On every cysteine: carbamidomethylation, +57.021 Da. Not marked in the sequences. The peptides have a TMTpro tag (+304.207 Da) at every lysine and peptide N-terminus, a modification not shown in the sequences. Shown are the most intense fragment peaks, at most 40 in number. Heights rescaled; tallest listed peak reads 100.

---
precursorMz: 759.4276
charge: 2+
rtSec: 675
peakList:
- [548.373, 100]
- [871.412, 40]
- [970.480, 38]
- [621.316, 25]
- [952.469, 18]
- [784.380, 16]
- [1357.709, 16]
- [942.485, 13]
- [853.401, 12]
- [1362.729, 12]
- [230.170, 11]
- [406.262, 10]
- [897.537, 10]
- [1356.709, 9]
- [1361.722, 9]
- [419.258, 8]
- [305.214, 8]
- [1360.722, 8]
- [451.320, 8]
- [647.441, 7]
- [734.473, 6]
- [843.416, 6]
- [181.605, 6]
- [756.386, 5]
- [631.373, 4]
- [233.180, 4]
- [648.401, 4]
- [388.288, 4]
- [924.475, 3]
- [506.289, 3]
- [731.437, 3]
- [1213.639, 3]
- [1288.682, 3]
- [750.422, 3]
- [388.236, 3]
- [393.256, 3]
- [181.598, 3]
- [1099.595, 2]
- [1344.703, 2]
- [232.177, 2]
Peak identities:
y1 +K 451.320
y2 +P 548.373
y3 +V 647.441
y4 +S 734.473
y5 +Y 897.537
y7 +SD 1099.595
b1 +N 419.258
b2 +S 506.289
b3 +D 621.316
b4 +Y 784.380
b5 +S 871.412
b6 +V 970.480
b5-H2O 853.401
b6-H2O 952.469
a4 756.386
a5 843.416
a6 942.485
prec-H2O^2 750.422
intact tag 305.214
Proposed sequence: NSDYSVPK (prob. 99%)
Mods: only the fixed ones | Chemical formula: C55[13C]14H110N12[15N]4O21 | Calculated monoisotopic mass: 1516.8383 Da | Error: +1.6 ppm | Share of listed intensity explained: 73% | Bonds covered: 7 of 7 | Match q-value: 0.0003 | Source protein: Phospholipid-transporting ATPase 11C (Atp11c, Q9QZW0) | Location: 844-851 | Observed mass: 1516.841 Da | Order not fixed by the main ion series: none

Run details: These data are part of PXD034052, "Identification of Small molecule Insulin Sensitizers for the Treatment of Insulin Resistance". Source species: Mus musculus. Conditions of this sample: multiplex: pooled TMTpro-16plex channels of mixed experimental conditions. The digest was prepared with trypsin. These are HCD spectra acquired on Orbitrap Eclipse.